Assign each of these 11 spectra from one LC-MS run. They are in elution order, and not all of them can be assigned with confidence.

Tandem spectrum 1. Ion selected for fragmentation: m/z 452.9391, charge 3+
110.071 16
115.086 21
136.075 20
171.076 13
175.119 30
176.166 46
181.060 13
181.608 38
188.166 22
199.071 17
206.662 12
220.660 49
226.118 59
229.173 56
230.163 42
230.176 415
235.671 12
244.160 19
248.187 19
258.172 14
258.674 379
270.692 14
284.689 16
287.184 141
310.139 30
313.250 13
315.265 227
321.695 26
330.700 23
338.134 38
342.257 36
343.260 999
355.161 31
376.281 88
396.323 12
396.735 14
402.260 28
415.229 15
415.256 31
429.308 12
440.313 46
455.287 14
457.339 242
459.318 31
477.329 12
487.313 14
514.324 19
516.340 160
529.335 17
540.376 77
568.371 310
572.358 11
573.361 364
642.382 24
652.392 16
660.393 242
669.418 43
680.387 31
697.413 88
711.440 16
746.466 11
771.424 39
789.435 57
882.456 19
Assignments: 230.163 -> y2 2+; 258.674 -> y3 2+; 287.184 -> y4 2+; 315.265 -> a1; 321.695 -> y5-H2O 2+; 330.700 -> y5 2+; 343.260 -> b1; 376.281 -> y1; 440.313 -> b2; 459.318 -> y2; 516.340 -> y3; 540.376 -> a3; 568.371 -> b3; 573.361 -> y4; 642.382 -> y5-H2O; 660.393 -> y5; 669.418 -> a4; 680.387 -> b4-NH3; 697.413 -> b4; 771.424 -> y6-H2O; 789.435 -> y6
Putative peptide: (+229.16)-IPQESGGT(-18.01)K(+229.16)
Est. probability: 85%
Runners-up: another sequence or form 15%

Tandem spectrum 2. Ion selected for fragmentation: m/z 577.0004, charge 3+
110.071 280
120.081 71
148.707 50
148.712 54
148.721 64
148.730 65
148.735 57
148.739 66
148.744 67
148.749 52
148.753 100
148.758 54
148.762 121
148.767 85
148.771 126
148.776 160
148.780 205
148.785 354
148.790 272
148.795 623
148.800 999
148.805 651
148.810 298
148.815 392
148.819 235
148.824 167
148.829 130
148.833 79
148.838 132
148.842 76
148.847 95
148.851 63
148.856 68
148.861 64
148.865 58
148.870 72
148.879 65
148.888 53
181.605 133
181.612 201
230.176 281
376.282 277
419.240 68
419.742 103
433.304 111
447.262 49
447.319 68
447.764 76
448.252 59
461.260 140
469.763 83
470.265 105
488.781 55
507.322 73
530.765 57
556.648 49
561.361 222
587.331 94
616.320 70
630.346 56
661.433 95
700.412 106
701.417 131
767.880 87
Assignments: 110.071 -> immonium H; 376.282 -> y1; 419.240 -> b5 2+; 433.304 -> y2; 469.763 -> b6 2+; 561.361 -> y4; 587.331 -> b3; 700.412 -> b4
Putative peptide: (+229.16)-IDELHTMVGAGK(+229.16)
Est. probability: 75%
Runners-up: another sequence or form 25%

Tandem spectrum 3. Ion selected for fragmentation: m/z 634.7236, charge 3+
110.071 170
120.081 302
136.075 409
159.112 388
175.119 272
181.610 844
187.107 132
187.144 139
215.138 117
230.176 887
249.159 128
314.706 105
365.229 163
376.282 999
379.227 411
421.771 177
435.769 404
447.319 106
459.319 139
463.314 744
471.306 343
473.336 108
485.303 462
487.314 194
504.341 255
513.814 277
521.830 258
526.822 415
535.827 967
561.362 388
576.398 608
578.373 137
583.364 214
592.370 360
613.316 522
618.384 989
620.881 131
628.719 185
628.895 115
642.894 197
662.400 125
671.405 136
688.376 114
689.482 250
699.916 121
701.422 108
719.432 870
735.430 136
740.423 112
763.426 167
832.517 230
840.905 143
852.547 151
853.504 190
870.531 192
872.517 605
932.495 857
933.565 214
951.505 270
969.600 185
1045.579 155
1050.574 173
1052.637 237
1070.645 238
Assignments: 187.144 -> int TL-CO; 215.138 -> int TL; 314.706 -> b3 2+; 376.282 -> y1; 379.227 -> b4 2+; 435.769 -> b5 2+; 485.303 -> b6 2+; 487.314 -> y2-NH3; 504.341 -> y2; 526.822 -> b7-H2O 2+; 535.827 -> b7 2+; 561.362 -> y3; 583.364 -> b8-H2O 2+; 592.370 -> b8 2+; 618.384 -> y4; 628.719 -> precursor-H2O 3+; 642.894 -> b9 2+; 662.400 -> b10-H2O 2+; 671.405 -> b10 2+; 699.916 -> b11 2+; 701.422 -> y5-H2O; 719.432 -> y5; 740.423 -> b4-NH3; 832.517 -> y6; 853.504 -> b5-NH3; 870.531 -> b5; 933.565 -> y7; 969.600 -> b6; 1052.637 -> b7-H2O; 1070.645 -> b7
Putative peptide: (+229.16)-LREELVTLTGGQK(+229.16)
Est. probability: 99%

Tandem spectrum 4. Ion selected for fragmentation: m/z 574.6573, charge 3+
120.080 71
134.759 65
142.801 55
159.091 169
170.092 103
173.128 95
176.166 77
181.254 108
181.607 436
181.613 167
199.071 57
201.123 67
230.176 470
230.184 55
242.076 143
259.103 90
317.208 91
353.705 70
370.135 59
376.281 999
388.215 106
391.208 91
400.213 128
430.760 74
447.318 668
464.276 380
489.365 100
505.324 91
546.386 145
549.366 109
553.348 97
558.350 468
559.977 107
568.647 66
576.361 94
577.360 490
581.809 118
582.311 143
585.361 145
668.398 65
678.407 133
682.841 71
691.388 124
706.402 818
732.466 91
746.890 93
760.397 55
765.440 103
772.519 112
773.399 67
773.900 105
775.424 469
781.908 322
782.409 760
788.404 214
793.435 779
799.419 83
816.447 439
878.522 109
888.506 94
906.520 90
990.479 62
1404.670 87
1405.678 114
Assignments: 120.080 -> immonium F; 317.208 -> b1; 376.281 -> y1; 400.213 -> y6-NH3 2+; 447.318 -> y2; 464.276 -> b2; 549.366 -> a3; 558.350 -> y3-NH3; 568.647 -> precursor-H2O 3+; 577.360 -> b3; 678.407 -> a4; 706.402 -> b4; 765.440 -> a5; 775.424 -> b5-H2O; 793.435 -> b5; 799.419 -> y6-NH3; 816.447 -> y6; 878.522 -> a6; 888.506 -> b6-H2O; 906.520 -> b6
Putative peptide: (+229.16)-SFLESLGSD(-18.01)QAK(+229.16)
Est. probability: 50%
Runners-up: (+229.16)-SFLESLGS(-18.01)DQAK(+229.16) 40%
The peaks do not settle the modification site.

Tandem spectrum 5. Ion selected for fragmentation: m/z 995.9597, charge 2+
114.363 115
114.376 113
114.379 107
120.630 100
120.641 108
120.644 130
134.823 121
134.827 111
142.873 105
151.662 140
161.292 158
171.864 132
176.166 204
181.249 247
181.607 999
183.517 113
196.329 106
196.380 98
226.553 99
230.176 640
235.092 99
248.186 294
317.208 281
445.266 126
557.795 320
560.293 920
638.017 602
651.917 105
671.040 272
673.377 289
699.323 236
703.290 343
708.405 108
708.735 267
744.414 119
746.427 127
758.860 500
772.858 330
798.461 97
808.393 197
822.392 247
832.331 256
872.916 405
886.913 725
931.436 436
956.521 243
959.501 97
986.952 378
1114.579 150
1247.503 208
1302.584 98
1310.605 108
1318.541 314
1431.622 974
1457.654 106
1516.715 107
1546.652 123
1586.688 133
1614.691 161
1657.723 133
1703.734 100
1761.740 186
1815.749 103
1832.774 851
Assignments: 317.208 -> b1; 445.266 -> b2; 560.293 -> b3; 673.377 -> b4; 744.414 -> b5; 832.331 -> y7; 959.501 -> b7; 986.952 -> precursor-H2O 2+; 1247.503 -> y11; 1310.605 -> b10; 1318.541 -> y12; 1431.622 -> y13; 1546.652 -> y14
Putative peptide: (+229.16)-SQDLASQAEESFVEAE plus a sodium ion in place of a proton (+21.982 Da), site not determined
Est. probability: 90%

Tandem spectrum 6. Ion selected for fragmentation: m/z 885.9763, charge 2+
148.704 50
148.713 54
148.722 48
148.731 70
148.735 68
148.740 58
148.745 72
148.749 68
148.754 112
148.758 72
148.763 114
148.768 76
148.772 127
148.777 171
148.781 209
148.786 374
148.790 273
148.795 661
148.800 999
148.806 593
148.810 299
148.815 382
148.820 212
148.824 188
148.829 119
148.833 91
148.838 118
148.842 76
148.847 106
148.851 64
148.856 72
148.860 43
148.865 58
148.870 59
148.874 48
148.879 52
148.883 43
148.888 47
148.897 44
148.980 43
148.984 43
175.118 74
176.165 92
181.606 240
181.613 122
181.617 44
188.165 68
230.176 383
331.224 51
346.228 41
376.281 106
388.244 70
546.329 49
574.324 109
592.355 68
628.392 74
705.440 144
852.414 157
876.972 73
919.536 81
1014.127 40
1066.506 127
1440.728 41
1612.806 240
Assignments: 331.224 -> b1; 376.281 -> y1; 388.244 -> b2; 546.329 -> a3; 574.324 -> b3; 592.355 -> y3; 705.440 -> y4; 852.414 -> b5; 876.972 -> precursor-H2O 2+; 919.536 -> y6; 1066.506 -> b7; 1440.728 -> y10
Putative peptide: (+229.16)-TGWYDVDLSEK(+229.16)
Est. probability: 85%
Runners-up: another sequence or form 15%

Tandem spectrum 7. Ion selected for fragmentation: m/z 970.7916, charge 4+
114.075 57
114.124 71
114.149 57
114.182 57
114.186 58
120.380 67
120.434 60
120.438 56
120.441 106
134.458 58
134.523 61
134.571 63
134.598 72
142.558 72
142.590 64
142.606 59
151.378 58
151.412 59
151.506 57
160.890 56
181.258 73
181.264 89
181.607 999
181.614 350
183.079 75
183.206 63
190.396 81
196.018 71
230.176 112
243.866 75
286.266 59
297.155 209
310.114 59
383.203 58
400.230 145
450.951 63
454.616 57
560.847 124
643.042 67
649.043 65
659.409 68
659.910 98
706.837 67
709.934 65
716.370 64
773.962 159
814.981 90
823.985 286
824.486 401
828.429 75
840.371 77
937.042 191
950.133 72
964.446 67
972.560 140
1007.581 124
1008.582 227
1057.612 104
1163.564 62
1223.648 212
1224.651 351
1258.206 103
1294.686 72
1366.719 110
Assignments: 383.203 -> y3-NH3; 400.230 -> y3; 560.847 -> b6 2+; 773.962 -> b10 2+; 824.486 -> b11 2+; 828.429 -> y7; 937.042 -> b13 2+; 972.560 -> b14 2+; 1057.612 -> b16 2+; 1223.648 -> y11; 1258.206 -> b20 2+; 1294.686 -> y12
Putative peptide: (+229.16)-FEVGTK(+229.16)PVTQ(+0.98)TPQAAVTSNVAAPAQVAQTQPQR
Est. probability: 45%
Runners-up: (+229.16)-FEVGTK(+229.16)PVTQTPQ(+0.98)AAVTSNVAAPAQVAQTQPQR 15%; (+229.16)-FEVGTK(+229.16)PVTQTPQAAVTSNVAAPAQVAQTQPQR selected as M+1 10%; another sequence or form 30%

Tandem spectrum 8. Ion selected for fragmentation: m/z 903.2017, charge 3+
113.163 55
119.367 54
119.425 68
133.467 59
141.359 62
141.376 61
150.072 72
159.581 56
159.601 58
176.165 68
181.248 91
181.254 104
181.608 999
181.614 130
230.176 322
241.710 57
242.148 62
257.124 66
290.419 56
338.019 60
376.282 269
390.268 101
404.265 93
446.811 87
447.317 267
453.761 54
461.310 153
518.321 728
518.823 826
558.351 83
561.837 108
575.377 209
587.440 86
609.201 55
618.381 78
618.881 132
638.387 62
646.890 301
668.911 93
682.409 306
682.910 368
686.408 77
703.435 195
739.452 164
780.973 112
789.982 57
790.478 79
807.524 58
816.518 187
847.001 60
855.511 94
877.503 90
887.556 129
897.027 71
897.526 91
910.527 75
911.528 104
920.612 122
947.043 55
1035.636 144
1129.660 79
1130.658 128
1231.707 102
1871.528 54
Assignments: 376.282 -> y1; 404.265 -> b3 2+; 447.317 -> y2; 518.321 -> b5 2+; 518.823 -> b5 2+ M+1; 558.351 -> y3-NH3; 561.837 -> b6 2+; 575.377 -> y3; 587.440 -> b1; 618.381 -> b7 2+; 618.881 -> b7 2+ M+1; 638.387 -> b8-NH3 2+; 646.890 -> b8 2+; 682.409 -> b9 2+; 682.910 -> b9 2+ M+1; 686.408 -> y4-NH3; 703.435 -> y4; 780.973 -> b11-NH3 2+; 807.524 -> b3; 816.518 -> y5; 887.556 -> y6; 910.527 -> b14 2+; 920.612 -> b4; 1035.636 -> b5; 1129.660 -> y9; 1130.658 -> b18 2+
Putative peptide: (+229.16)-K(+229.16)GYIN(+0.98)SLGALTGGQALQQAK(+229.16) selected as M+1
Est. probability: 90%

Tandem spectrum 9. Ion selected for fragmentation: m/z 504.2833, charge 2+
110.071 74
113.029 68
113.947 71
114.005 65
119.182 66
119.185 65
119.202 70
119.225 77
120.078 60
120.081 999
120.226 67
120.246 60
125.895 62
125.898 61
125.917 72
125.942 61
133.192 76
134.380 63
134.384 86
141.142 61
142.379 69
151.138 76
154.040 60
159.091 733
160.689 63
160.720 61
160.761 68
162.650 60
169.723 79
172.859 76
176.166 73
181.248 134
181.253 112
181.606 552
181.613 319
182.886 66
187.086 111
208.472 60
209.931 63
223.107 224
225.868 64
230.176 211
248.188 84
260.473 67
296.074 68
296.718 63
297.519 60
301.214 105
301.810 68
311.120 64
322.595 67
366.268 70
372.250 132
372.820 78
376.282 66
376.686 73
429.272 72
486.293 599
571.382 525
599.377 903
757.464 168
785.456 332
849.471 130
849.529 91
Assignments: 120.081 -> immonium F; 159.091 -> immonium W; 223.107 -> y2; 301.214 -> b1; 372.250 -> b2; 429.272 -> b3; 486.293 -> b4; 571.382 -> a5; 599.377 -> b5; 757.464 -> a6; 785.456 -> b6
Putative peptide: (+229.16)-AAGGLWFG
Est. probability: 95%

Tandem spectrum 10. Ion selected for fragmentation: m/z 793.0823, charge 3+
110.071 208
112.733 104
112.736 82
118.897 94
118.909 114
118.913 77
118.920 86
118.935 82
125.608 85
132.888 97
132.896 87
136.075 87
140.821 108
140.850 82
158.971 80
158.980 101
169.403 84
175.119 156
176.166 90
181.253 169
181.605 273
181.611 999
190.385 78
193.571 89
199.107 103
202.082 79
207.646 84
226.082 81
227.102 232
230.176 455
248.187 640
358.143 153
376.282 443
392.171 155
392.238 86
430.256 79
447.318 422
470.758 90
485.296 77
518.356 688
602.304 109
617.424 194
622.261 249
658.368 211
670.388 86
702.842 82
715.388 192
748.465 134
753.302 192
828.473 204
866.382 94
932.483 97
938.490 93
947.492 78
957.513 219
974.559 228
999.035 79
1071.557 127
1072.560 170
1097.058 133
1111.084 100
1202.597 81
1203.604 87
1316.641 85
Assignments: 358.143 -> int PEM; 376.282 -> y1; 430.256 -> b2; 447.318 -> y2; 518.356 -> y3; 617.424 -> y4; 658.368 -> b4; 715.388 -> b5; 748.465 -> y5; 828.473 -> b6; 957.513 -> b7; 974.559 -> y7; 1071.557 -> b8; 1072.560 -> b8 M+1; 1202.597 -> b9; 1203.604 -> b9 M+1; 1316.641 -> b10
Putative peptide: (+229.16)-AT(+27.99)IDGLENMNSPEMVAAK(+229.16)
Est. probability: 85%
Runners-up: another sequence or form 15%

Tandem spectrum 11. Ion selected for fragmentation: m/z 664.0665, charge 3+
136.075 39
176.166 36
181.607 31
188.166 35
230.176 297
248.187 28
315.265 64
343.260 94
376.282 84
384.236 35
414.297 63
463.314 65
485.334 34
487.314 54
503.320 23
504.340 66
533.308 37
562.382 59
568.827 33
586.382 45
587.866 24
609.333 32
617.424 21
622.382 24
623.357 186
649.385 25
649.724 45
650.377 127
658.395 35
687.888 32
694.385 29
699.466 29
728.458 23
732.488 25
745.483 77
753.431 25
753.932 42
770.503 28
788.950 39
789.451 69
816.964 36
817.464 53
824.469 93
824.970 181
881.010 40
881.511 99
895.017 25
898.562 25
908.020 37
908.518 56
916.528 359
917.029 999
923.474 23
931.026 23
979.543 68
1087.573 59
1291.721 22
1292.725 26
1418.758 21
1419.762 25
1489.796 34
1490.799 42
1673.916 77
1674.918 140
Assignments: 315.265 -> a1; 343.260 -> b1; 376.282 -> y1; 414.297 -> b2; 485.334 -> b3; 487.314 -> y3-NH3; 504.340 -> y3; 586.382 -> b4; 617.424 -> y4; 658.395 -> precursor-NH3 3+; 694.385 -> y11-NH3 2+; 699.466 -> b5; 728.458 -> y5-NH3; 745.483 -> y5; 753.431 -> y12 2+; 753.932 -> y12 2+ M+1; 770.503 -> b6; 788.950 -> y13 2+; 789.451 -> y13 2+ M+1; 824.469 -> y14 2+; 824.970 -> y14 2+ M+1; 898.562 -> b7; 979.543 -> y7; 1291.721 -> y10; 1292.725 -> y10 M+1
Putative peptide: (+229.16)-LAATIAQLPDQIGAK(+229.16) with a sodium ion in place of a proton (+21.982 Da) (unlocalised)
Est. probability: 90%

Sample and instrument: Sample source (organism): Escherichia coli. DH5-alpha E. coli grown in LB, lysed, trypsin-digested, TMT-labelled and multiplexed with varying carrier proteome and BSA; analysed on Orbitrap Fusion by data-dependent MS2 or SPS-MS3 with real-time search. The sample: strain: DH5-alpha; material: cell lysate digest; medium: LB broth. Digestion of the proteins employed trypsin. The peptide ions were fragmented by HCD; the mass spectrometer was Orbitrap Fusion.